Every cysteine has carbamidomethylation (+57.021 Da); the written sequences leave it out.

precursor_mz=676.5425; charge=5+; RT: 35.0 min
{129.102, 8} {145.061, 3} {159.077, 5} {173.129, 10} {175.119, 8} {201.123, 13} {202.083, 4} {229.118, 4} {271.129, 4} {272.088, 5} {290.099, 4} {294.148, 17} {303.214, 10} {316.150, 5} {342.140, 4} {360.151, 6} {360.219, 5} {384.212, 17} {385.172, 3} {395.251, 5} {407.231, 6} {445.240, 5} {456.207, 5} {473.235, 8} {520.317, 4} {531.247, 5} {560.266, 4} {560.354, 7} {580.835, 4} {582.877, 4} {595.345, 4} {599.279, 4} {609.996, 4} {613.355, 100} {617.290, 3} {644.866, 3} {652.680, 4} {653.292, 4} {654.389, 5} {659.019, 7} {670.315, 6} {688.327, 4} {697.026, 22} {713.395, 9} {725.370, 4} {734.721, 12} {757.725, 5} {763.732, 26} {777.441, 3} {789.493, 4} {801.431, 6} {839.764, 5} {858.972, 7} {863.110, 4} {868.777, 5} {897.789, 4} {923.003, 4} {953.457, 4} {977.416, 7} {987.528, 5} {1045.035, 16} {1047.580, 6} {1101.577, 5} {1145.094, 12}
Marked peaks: 145.061 -> int GS; 159.077 -> b2; 173.129 -> int IS-28; 175.119 -> y1; 201.123 -> int IS; 202.083 -> int SN; 229.118 -> int DI; 272.088 -> int SSD-18; 290.099 -> int SSD; 303.214 -> y2; 316.150 -> int SDI; 342.140 -> b4-18; 360.151 -> b4; 395.251 -> y6^2; 445.240 -> a5; 456.207 -> b5-17; 473.235 -> b5; 560.266 -> b6; 560.354 -> y4; 580.835 -> y9^2; 599.279 -> b7-18; 617.290 -> b7; 644.866 -> y10^2; 670.315 -> b8-18; 688.327 -> b8; 697.026 -> y16^3; 713.395 -> y11^2; 734.721 -> y17^3; 763.732 -> y18^3; 777.441 -> y12^2; 789.493 -> y6; 801.431 -> y19^3; 839.764 -> y20^3; 858.972 -> y13^2; 868.777 -> y21^3; 897.789 -> y22^3; 923.003 -> y14^2; 977.416 -> b11; 987.528 -> y15^2; 1045.035 -> y16^2; 1047.580 -> y8; 1101.577 -> y17^2; 1145.094 -> y18^2
ID: TGSNISGASSDISLDEQYKHQLEETKKEKR
Conf.: high, 99%
Competing matches: none
Mods: none | Molecular formula: C141H232N42O54 | Calculated mass: 3377.6699 Da | Precursor mass error: +1.8 ppm | Matched intensity: 58% | Bonds covered: 24 of 29 | Order not shown by the fragments: T1-G2, S3-N4, T25-K26, K27-E28

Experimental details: Sample source (organism): Homo sapiens. The sample: clinical group: histologically normal; time: fetal; material: ovary; extract: basic reversed-phase peptide fractionation; method: basic reversed-phase fractionation, LTQ Orbitrap Elite; fraction: 14. Protein cleavage by trypsin. Fragmentation method: HCD.